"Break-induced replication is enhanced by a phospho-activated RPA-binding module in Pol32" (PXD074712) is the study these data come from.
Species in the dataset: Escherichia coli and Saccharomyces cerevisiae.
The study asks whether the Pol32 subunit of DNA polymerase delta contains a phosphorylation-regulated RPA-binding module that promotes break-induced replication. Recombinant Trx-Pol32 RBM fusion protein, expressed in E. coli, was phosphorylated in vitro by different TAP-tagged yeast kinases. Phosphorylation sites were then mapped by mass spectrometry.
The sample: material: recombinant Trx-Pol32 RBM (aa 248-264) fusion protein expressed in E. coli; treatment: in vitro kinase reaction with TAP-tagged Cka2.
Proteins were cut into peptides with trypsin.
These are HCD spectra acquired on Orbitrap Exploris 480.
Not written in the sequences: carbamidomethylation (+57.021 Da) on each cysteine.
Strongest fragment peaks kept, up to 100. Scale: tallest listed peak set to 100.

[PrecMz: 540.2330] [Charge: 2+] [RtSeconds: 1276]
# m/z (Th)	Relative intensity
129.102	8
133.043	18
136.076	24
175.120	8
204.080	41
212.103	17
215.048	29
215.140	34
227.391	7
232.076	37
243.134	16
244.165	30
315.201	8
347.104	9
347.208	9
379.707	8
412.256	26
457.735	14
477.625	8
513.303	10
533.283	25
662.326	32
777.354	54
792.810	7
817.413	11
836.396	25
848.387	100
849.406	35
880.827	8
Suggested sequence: ACADEWTAR
ID confidence: 99%
Elemental formula: C44H66N14O16S
Calculated mass: 1078.4502 Da
Precursor error: +1.2 ppm
Bond coverage: 6 of 8
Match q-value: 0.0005
Source protein: Methionine synthase (metH, P13009)
Precursor neutral mass: 1078.451 Da
Residues the ladder does not order: A1-C2, T7-A8
Matched peaks: y1 +R 175.120 | y3 +TA 347.208 | y4 +W 533.283 | y5 +E 662.326 | y6 +D 777.354 | y7 +A 848.387 | b2 +AC 232.076 | a2 204.080 | int(CAD) 347.104 | immonium C(cam) 133.043